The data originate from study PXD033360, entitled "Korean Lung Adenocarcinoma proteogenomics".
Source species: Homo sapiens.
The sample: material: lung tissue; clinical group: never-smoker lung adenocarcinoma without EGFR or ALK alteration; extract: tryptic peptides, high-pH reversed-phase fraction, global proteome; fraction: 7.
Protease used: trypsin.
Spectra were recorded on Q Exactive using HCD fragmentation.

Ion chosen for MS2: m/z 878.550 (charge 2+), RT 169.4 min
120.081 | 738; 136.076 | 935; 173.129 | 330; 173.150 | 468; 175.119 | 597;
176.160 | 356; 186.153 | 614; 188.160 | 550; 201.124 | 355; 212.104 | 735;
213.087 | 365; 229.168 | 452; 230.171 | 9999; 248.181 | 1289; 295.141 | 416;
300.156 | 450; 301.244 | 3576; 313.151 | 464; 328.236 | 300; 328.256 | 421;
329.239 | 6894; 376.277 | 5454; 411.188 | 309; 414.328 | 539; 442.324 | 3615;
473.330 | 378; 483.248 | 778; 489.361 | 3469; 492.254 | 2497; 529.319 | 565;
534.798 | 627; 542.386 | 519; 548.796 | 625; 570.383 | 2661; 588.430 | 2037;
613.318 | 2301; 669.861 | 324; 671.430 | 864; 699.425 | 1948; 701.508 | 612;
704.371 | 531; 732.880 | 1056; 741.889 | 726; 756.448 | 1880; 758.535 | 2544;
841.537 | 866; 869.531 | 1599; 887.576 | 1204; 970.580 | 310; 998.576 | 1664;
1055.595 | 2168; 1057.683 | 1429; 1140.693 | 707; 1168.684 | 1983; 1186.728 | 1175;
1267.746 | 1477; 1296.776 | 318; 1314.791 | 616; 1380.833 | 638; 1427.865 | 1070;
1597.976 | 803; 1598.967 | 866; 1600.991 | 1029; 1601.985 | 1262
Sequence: [+229.1629]-VIQEGLEGLVLK[+229.1629] 99%
Cleavages seen: 11 of 11 | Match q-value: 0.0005 | Precursor neutral mass: 1755.085 Da | Residues whose order the peaks leave open: none
Labelled peaks: whole tag 230.171, EGL internal 300.156, a1+ 301.244, b1+ 329.239, y1+ 376.277, a2+ 414.328, b2+ 442.324, y2+ 489.361, a3+ 542.386, b3+ 570.383, y3+ 588.430, a4+ 671.430, b4+ 699.425, y4+ 701.508, b5+ 756.448, y5+ 758.535, a6+ 841.537, b6+ 869.531, y6+ 887.576, a7+ 970.580, b7+ 998.576, b8+ 1055.595, y8+ 1057.683, a9+ 1140.693, b9+ 1168.684, y9+ 1186.728, b10+ 1267.746, y10-H2O+ 1296.776, y10+ 1314.791, b11+ 1380.833, y11+ 1427.865